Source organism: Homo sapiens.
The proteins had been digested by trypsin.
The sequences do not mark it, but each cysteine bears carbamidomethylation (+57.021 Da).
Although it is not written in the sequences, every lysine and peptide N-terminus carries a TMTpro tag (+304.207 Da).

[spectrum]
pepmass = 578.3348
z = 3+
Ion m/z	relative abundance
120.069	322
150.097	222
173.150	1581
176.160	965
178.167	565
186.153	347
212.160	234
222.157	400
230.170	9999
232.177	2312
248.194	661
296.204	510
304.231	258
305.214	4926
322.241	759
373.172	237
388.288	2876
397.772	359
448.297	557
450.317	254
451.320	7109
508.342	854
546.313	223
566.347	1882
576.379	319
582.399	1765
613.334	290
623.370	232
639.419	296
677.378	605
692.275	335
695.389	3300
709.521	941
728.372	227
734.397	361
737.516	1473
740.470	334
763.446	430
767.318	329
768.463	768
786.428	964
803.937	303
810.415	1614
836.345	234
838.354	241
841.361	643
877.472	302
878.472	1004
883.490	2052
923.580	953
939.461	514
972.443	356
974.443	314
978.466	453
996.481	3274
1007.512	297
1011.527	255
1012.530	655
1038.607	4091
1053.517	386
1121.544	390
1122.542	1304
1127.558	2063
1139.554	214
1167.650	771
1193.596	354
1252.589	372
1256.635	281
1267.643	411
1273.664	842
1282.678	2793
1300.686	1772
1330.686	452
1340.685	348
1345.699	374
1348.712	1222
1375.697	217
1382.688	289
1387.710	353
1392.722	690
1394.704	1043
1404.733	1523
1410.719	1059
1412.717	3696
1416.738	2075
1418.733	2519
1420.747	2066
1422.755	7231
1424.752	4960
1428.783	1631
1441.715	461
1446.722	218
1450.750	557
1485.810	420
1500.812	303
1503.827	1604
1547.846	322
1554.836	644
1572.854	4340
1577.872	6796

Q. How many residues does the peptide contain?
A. 7 amino acid residues.

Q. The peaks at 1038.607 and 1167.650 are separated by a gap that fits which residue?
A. A residue mass of 129.043, that of glutamate (E), matches the observed gap of 129.043.

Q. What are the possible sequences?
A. KGEDEDK (firm, 99%)

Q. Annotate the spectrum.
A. 305.21 intact tag; 397.77 b2++; 451.32 y1+; 566.35 y2+; 677.38 y3-H2O+; 695.39 y3+; 709.52 a1+; 737.52 b1+; 810.42 y4+; 923.58 b3+; 939.46 y5+; 978.47 y6-H2O+; 996.48 y6+; 1038.61 b4+; 1167.65 b5+; 1282.68 b6+